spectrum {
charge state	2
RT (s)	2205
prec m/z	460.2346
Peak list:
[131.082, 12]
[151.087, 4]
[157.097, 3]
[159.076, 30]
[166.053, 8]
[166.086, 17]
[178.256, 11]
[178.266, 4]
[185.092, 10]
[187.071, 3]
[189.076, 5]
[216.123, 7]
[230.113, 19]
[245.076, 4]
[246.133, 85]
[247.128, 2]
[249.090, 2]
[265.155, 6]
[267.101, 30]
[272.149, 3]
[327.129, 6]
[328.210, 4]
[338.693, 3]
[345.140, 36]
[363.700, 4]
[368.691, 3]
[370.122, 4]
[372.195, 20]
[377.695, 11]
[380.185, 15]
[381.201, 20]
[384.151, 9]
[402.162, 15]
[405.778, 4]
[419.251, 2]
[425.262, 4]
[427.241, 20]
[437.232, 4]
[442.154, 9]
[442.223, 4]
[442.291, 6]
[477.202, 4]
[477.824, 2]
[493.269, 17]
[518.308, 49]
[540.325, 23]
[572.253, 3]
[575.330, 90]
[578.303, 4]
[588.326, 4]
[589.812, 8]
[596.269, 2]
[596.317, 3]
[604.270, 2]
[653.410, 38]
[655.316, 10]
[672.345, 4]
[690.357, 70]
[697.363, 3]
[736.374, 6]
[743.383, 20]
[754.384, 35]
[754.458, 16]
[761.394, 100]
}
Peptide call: SAADGPRVF
Confidence: 99%
Runners-up: none close
Molecular formula: C40H62N12O13
Theoretical neutral mass: 918.4559 Da
Cleavages seen: 6 of 8
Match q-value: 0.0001
Protein: Phenylalanine--tRNA ligase alpha subunit (FARSA, Q9Y285)
Organism: Homo sapiens
Residues whose order the peaks leave open: S1-A2, P6-R7
Labelled peaks: 761.39 [y7], 575.33 [y5], 690.36 [y6], 518.31 [y4], 345.14 [b4], 754.38 [b8], 159.08 [b2], 381.20 [y7++], 743.38 [y7-H2O], 372.20 [y7-H2O++], 230.11 [b3], 166.09 [y1], 402.16 [b5], 131.08 [a2], 377.70 [b8++], 655.32 [b7], 384.15 [b5-H2O], 736.37 [b8-H2O], 265.16 [y2], 327.13 [b4-H2O], 672.35 [y6-H2O], 368.69 [b8-H2O++], 187.07 [internal AD]

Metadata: The material is from Homo sapiens. Sample conditions: material: brain tumor tissue; clinical group: medulloblastoma; extract: HLA class I immunoprecipitation (W6/32). The peptides went into the measurement without being digested by a protease. Fragment spectra were generated by CID and measured on Orbitrap Fusion Lumos.